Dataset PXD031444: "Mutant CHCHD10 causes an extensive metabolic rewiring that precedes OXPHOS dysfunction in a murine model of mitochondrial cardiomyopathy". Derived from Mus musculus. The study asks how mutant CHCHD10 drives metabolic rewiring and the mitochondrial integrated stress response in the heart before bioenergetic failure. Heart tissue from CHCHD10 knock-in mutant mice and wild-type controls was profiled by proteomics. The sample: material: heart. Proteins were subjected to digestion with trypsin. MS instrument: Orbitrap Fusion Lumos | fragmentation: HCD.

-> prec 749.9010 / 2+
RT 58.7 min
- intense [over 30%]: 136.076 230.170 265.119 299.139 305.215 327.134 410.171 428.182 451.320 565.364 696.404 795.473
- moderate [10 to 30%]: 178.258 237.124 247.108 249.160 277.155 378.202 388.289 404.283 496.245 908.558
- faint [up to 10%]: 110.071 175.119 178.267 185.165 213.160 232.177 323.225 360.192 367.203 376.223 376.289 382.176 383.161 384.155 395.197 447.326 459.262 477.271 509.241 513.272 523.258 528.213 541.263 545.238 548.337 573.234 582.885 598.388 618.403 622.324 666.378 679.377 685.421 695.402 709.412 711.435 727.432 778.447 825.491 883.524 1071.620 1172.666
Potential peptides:
- YYTYLVMNK(tmtpro) (very high, 99%)
Modifications: a TMTpro tag on K9; Formula: C65[13C]7H108N12[15N]2O18S; Calculated monoisotopic mass: 1497.7862 Da; Backbone bonds with an ion: 7 of 8; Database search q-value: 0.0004; Taxon: Mus musculus; Residues whose order the peaks leave open: none
Peak assignments:
m/z 136.076: Imm-Y
m/z 185.165: internal-LV-CO
m/z 213.160: internal-LV
m/z 237.124: internal-YT-CO
m/z 247.108: internal-YT-H2O
m/z 249.160: internal-YL-CO
m/z 265.119: internal-YT
m/z 277.155: internal-YL
m/z 299.139: a2+
m/z 305.215: whole tag
m/z 327.134: b2+
m/z 360.192: internal-TYL-H2O
m/z 376.223: internal-YLV
m/z 378.202: internal-TYL
m/z 410.171: b3-H2O+
m/z 428.182: b3+
m/z 451.320: y1+
m/z 477.271: internal-TYLV
m/z 541.263: internal-YTYL
m/z 548.337: y2-NH3+
m/z 565.364: y2+
m/z 573.234: b4-H2O+
m/z 679.377: y3-NH3+
m/z 696.404: y3+
m/z 778.447: y4-NH3+
m/z 795.473: y4+
m/z 908.558: y5+
m/z 1071.620: y6+
m/z 1172.666: y7+